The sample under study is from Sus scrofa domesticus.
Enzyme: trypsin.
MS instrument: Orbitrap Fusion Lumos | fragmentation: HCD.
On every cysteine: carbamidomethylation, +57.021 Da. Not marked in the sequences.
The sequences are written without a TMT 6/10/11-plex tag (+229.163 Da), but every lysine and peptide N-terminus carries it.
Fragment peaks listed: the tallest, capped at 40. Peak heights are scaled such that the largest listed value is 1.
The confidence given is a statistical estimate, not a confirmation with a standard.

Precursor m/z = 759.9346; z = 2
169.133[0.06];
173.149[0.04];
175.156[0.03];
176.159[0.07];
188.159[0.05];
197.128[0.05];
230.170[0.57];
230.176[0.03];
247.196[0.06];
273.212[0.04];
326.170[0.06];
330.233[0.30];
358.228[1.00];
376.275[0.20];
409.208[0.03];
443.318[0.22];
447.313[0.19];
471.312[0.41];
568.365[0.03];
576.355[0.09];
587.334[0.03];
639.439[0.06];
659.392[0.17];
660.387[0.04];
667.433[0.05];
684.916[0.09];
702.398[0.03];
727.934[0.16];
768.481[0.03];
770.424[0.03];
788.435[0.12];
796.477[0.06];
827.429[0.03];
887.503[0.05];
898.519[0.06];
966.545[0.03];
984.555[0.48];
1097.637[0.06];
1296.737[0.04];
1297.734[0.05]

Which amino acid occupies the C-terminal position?
Lysine (K)

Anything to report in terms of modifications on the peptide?
Yes, report oxidation on M6.

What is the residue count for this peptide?
Length: 9 residues.

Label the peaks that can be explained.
{"internal-PV-28": 169.13, "internal-PV": 197.13, "whole tag": 230.17, "internal-PVE": 326.17, "a1": 330.23, "b1": 358.23, "y1": 376.28, "a2": 443.32, "y2": 447.31, "b2": 471.31, "b3": 568.37, "y3": 576.36, "a4": 639.44, "y4-64": 659.39, "b4": 667.43, "precursor-64^2": 727.93, "a5": 768.48, "y5-64": 788.44, "b5": 796.48, "y6-64": 887.50, "y7-64": 984.56, "y8-64": 1097.64}

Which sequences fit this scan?
QIPVEM(+15.99)EAK
Estimated confidence: firm, 99%

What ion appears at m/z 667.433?
That's b4 at m/z 667.433, in other words the first 4 residues (QIPV), charge 1+.

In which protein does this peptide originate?
Utrophin (A0A4X1VQ13), residues 681 to 689 (shared; other genes: 27).

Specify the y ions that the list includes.
y1, y2 and y3.